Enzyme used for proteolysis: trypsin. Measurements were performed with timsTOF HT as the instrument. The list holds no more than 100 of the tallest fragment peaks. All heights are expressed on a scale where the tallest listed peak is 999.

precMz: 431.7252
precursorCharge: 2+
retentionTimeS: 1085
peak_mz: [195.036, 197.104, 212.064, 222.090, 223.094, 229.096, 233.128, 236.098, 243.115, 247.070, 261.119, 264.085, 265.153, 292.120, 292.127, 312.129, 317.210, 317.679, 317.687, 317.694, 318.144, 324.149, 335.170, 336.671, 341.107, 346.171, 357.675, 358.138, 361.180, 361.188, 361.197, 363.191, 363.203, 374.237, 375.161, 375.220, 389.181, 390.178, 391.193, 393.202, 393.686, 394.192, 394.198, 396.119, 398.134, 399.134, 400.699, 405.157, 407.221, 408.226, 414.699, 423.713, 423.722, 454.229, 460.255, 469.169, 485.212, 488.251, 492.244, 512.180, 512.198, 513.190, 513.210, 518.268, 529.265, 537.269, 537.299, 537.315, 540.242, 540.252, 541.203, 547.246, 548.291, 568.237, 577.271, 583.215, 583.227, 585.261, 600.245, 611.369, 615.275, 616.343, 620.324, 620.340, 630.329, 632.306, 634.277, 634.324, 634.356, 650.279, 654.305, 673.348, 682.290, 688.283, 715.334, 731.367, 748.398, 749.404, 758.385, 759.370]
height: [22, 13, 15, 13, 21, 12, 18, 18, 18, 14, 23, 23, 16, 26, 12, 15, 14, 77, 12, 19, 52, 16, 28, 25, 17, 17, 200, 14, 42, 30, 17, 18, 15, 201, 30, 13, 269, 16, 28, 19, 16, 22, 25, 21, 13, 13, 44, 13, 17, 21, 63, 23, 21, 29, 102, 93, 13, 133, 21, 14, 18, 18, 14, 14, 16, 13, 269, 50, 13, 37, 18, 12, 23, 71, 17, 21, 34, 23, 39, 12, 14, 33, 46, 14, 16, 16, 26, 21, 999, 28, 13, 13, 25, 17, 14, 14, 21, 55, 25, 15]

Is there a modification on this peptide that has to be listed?
Negative.

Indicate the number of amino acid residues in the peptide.
Number of residues: 8.

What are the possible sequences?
{"NNPYGAVK": "85%", "anything else": "15%"}

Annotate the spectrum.
212.064 b2-NH3 | 229.096 b2 | 292.127 internal YGA | 317.679 y6++ | 318.144 internal PYG | 374.237 y4 | 389.181 internal PYGA | 391.193 internal YGAV | 488.251 internal PYGAV | 537.299 y5 | 600.245 b6-NH3 | 634.356 y6 | 731.367 y7-NH3 | 748.398 y7

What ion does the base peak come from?
m/z 634.356, ion y6, the last 6 residues (PYGAVK), charge 1+.

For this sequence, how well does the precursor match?
That is an error of +1.6 ppm, since the calculated m/z is 431.7245.